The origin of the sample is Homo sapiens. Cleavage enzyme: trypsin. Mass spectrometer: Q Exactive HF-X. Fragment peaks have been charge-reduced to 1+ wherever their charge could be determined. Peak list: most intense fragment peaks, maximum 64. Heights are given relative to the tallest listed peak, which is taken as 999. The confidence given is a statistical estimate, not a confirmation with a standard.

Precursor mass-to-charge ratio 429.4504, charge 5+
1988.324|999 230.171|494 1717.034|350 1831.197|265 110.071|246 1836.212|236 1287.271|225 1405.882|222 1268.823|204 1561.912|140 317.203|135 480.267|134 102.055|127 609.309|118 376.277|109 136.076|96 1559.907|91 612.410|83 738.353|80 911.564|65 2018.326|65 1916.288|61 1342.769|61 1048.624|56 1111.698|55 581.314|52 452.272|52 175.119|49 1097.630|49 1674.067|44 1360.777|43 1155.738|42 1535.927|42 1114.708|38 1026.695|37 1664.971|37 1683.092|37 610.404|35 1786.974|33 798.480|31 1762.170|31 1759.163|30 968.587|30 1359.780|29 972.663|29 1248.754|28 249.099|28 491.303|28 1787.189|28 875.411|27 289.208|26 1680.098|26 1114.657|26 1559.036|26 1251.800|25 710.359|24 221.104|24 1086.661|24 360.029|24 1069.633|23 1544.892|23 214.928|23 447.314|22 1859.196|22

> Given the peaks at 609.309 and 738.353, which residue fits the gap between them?
Peak-to-peak difference 129.044; matches glutamate (E), residue mass 129.043.

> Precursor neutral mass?
Mass (neutral) 2142.216 Da, computed as (m/z − 1.00728) × 5.

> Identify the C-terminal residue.
Residue: lysine (K).

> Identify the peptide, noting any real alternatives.
[TMT6plex]-SYEEHLEK[TMT6plex]HRK[TMT6plex]
Confidence in the match: 99%
Next best: none

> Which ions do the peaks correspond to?
y1 +K[TMT6plex]	376.277
y4 +K[TMT6plex]HR	1026.695
y5 +E	1155.738
y6 +L	1268.823
y7 +H	1405.882
b1 +[TMT6plex]-S	317.203
b2 +Y	480.267
b3 +E	609.309
b4 +E	738.353
b5 +H	875.411
y6-NH3	1251.800
a1	289.208
a2	452.272
a3	581.314
a4	710.359
immonium E	102.055
immonium H	110.071
immonium Y	136.076
cleaved tag	230.171

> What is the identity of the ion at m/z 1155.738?
Ion y5 is the peak at m/z 1155.738: the last 5 residues (EKHRK), charge 1+.

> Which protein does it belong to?
Small ribosomal subunit protein uS15m (MRPS15, P82914), residues 138 to 148.

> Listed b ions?
b1, b2, b3, b4 and b5.

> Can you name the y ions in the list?
y1, y4, y5, y6 and y7.